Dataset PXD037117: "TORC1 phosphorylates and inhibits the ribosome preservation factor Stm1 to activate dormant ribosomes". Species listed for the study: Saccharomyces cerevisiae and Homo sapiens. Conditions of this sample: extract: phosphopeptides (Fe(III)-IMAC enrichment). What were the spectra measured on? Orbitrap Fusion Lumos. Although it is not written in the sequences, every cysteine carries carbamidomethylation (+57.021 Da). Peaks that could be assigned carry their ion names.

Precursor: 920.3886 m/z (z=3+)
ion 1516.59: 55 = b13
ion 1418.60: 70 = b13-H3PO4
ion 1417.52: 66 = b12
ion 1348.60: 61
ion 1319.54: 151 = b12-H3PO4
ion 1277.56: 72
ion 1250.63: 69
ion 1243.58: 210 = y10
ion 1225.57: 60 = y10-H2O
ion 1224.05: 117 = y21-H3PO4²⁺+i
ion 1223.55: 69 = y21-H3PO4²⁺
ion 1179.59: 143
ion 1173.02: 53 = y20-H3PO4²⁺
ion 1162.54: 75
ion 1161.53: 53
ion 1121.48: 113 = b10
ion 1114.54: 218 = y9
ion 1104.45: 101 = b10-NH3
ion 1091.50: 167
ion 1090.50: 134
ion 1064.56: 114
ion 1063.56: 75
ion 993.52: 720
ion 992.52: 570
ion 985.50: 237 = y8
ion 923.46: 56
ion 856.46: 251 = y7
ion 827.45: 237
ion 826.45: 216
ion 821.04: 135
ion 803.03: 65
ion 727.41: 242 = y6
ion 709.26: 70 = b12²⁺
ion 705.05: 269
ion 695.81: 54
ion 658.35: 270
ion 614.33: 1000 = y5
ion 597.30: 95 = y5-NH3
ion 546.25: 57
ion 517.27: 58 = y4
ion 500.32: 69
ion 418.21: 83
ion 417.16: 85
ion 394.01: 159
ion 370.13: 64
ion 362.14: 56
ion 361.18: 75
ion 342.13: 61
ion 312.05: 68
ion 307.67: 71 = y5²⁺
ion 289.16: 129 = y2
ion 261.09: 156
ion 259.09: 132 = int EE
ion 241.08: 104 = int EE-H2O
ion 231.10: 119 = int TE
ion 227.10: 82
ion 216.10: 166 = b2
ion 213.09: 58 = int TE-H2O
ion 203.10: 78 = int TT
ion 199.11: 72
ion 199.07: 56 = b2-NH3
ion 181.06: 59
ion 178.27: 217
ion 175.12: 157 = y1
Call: SQTTTERDSDT[Phospho]DVEEEELPVENR
Estimated probability: 55%
Close rivals: SQTTTERDS[Phospho]DTDVEEEELPVENR, probability 15%; SQTT[Phospho]TERDSDTDVEEEELPVENR, probability 10%; SQTTT[Phospho]ERDSDTDVEEEELPVENR, probability 10%